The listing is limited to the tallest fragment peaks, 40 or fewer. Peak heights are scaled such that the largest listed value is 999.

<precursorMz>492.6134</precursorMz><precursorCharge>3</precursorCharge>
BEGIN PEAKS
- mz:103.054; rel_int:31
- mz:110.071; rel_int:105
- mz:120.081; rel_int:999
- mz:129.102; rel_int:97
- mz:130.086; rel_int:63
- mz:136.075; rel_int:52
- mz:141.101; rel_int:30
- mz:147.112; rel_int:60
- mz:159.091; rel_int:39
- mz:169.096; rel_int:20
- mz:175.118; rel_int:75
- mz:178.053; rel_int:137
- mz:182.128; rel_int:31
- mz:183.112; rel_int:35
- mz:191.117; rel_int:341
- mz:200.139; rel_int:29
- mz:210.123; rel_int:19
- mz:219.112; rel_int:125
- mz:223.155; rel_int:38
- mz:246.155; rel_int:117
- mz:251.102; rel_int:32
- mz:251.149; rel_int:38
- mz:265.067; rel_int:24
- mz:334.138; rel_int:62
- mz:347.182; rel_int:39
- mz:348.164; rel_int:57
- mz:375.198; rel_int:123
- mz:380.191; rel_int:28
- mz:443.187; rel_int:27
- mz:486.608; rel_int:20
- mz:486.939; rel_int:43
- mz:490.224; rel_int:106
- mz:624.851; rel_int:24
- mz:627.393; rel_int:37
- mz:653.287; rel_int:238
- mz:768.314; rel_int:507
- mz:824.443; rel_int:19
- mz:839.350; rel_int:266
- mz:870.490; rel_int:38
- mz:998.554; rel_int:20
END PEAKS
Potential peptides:
1. QVHIQGWQRPVK (confidence 90%)
Modified residues: none
Formula: C67H106N22O16
Precursor error: +1.8 ppm
Bonds covered: 5 of 11
Residues the ladder does not order: Q1-V2, H3-I4, G6-W7, Q8-V11
Assignments: 147.112 = y1 | 627.393 = y5 | 870.490 = y7 | 998.554 = y8 | 624.851 = y10++ | 129.102 = y1-H2O | 130.086 = y1-NH3 | 210.123 = b2-H2O | 347.182 = b3-H2O | 348.164 = b3-NH3 | 200.139 = a2 | 486.608 = precursor-H2O+++ | 486.939 = precursor-NH3+++ | 110.071 = immonium H | 159.091 = immonium W

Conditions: The proteins were cleaved with trypsin. The measurements were made on Q Exactive HF.